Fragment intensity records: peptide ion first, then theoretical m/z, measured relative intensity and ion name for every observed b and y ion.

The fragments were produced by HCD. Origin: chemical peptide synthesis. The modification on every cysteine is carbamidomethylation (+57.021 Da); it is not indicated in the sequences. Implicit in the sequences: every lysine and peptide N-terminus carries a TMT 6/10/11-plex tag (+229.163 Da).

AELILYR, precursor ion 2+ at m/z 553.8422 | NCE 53
175.119 40 y_1
301.207 22 b_1
338.182 6 y_2
430.250 100 b_2
451.266 4 y_3
543.334 45 b_3
564.350 2 y_4
656.418 6 b_4
677.434 2 y_5

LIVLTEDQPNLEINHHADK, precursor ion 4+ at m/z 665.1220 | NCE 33
343.254 4 b_1
350.203 5 y_4(2+)
376.276 19 y_1
418.732 4 y_5(2+)
456.338 15 b_2
475.754 4 y_6(2+)
491.303 5 y_2
506.274 31 y_11(3+)
532.296 10 y_7(2+)
555.407 37 b_3
562.340 13 y_3
596.817 13 y_8(2+)
653.359 15 y_9(2+)
668.491 43 b_4
699.399 12 y_4
710.381 16 y_10(2+)
758.907 100 y_11(2+)
769.539 17 b_5
822.936 2 y_12(2+)
836.458 4 y_5
898.581 8 b_6
944.971 2 y_14(2+)
950.501 5 y_6
995.495 2 y_15(2+)
1013.608 12 b_7
1063.585 1 y_7
1141.667 7 b_8

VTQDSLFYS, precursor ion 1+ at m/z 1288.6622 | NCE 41
269.113 1 y_2
329.239 54 b_1
430.286 23 b_2
558.345 13 b_3
673.372 100 b_4
760.404 33 b_5
873.488 4 b_6
1020.556 1 b_7

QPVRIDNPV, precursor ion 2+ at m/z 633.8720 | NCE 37
215.139 32 y_2
329.182 2 y_3
355.729 10 b_4(2+)
358.229 42 b_1
412.271 2 b_5(2+)
455.282 1 b_2
469.785 100 b_6(2+)
526.806 23 b_7(2+)
554.350 7 b_3
575.333 6 b_8(2+)
710.451 1 b_4
713.394 1 y_6
812.462 1 y_7
909.515 25 y_8
938.562 4 b_6
1052.605 4 b_7

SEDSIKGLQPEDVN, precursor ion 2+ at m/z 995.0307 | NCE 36
133.061 1 y_1
317.202 8 b_1
446.245 9 b_2
561.272 48 b_3
573.251 13 y_5
588.337 22 b_7(2+)
644.879 43 b_8(2+)
648.304 13 b_4
708.909 100 b_9(2+)
757.435 2 b_10(2+)
761.388 10 b_5
821.956 14 b_11(2+)
879.470 66 b_12(2+)
929.004 6 b_13(2+)
1118.646 6 b_6
1175.667 5 b_7
1228.673 2 y_9
1288.751 5 b_8
1416.810 5 b_9
1428.790 1 y_11

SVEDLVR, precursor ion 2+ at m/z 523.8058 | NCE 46
175.119 68 y_1
274.187 6 y_2
317.202 16 b_1
387.271 39 y_3
416.271 15 b_2
502.298 8 y_4
545.313 17 b_3
631.341 3 y_5
660.340 100 b_4
730.409 3 y_6
773.424 8 b_5